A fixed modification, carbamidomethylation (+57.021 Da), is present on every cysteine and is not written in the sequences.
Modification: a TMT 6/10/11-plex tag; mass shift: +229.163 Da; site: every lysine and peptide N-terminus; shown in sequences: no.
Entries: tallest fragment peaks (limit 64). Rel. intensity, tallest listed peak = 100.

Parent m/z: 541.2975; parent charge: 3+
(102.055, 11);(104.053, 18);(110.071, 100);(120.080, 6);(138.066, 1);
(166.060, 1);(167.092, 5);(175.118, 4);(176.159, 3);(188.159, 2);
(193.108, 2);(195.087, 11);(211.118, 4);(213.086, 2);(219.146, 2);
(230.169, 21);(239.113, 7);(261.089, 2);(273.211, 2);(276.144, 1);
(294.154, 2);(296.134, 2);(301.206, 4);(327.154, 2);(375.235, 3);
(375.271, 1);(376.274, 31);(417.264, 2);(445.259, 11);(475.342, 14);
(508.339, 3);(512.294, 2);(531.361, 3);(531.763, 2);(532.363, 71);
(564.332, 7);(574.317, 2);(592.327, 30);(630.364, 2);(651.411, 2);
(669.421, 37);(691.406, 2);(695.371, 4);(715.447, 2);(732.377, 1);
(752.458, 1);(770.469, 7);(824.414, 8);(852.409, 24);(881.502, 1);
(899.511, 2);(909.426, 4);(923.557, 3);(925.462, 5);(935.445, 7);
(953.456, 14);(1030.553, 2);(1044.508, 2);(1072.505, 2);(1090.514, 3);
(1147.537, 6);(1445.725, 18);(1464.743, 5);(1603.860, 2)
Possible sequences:
1) AGSFMETHGVK (confidence 99%)
Elemental formula: C66[13C]8H118N16[15N]2O20S
Calculated mass: 1620.8700 Da
Precursor error: +0.4 ppm
Explained intensity: 86%
Bonds covered: 9 of 10
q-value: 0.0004
Protein match: thioredoxin-disulfide reductase (NADPH) (NEMVEDRAFT_v1g188544, A7SDH7)
Protein's organism: Nematostella vectensis
Measured neutral mass: 1620.871 Da
Residues the ladder does not order: G2-S3
Ion assignments: 110.07 H immonium; 532.36 y3; 669.42 y4; 376.27 y1; 592.33 b4; 852.41 b6; 230.17 whole tag; 104.05 M immonium; 953.46 b7; 475.34 y2; 102.06 E immonium; 445.26 b3; 195.09 internal HG; 824.41 a6; 770.47 y5; 239.11 internal TH; 564.33 a4; 935.45 b7-H2O; 120.08 F immonium; 1147.54 b9; 925.46 a7; 167.09 internal HG-CO; 301.21 b1; 211.12 internal TH-CO; 1090.51 b8; 296.13 internal THG; 899.51 y6; 261.09 internal ME; 273.21 a1; 651.41 y4-H2O; 574.32 b4-H2O; 417.26 a3; 294.15 internal HGV; 1072.51 b8-H2O; 1030.55 y7; 881.50 y6-H2O; 752.46 y5-H2O

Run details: organism=Nematostella vectensis. Conditions of this sample: material: decellularized mesoglea (extracellular matrix). Digestion protease: trypsin. Instrument: Q Exactive.